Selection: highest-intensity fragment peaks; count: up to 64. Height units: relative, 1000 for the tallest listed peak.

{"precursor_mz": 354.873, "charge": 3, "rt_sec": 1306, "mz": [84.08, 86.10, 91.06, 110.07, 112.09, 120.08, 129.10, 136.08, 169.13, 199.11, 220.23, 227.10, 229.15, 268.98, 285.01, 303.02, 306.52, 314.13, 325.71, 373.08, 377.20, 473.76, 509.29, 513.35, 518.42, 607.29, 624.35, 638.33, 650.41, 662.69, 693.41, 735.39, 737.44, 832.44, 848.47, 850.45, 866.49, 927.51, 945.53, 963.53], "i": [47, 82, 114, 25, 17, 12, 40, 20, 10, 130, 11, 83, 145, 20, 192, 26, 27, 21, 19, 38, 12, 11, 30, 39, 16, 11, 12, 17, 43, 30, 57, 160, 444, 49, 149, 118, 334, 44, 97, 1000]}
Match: VPESHRKPL
ID confidence: 99%
Alternative assignments: nothing close
PTMs: none
Formula: C47H79N15O13
Matched intensity: 77%
Bonds covered: 6 of 8
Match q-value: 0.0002
Source protein: Cerebellar degeneration-related protein 2 (CDR2, Q01850)
Position in protein: 298-306
Peak identities:
* 229.15 = y2
* 513.35 = y4
* 650.41 = y5
* 325.71 = y5++
* 737.44 = y6
* 866.49 = y7
* 963.53 = y8
* 848.47 = y7-H2O
* 945.53 = y8-H2O
* 473.76 = y8-NH3++
* 169.13 = a2
* 199.11 = internal PE-CO
* 227.10 = internal PE
* 314.13 = internal PES
* 509.29 = internal SHRK
* 607.29 = internal PESHR
* 735.39 = internal PESHRK
* 84.08 = imm K-NH3
* 86.10 = imm L/I
* 110.07 = imm H
* 112.09 = imm R-NH3

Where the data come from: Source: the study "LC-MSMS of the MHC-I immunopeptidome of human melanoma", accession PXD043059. Taxonomy: Homo sapiens. Sample conditions: extract: MHC class I immunoprecipitated peptides. Enzyme: none (no digestion step). The instrument used was orbitrap.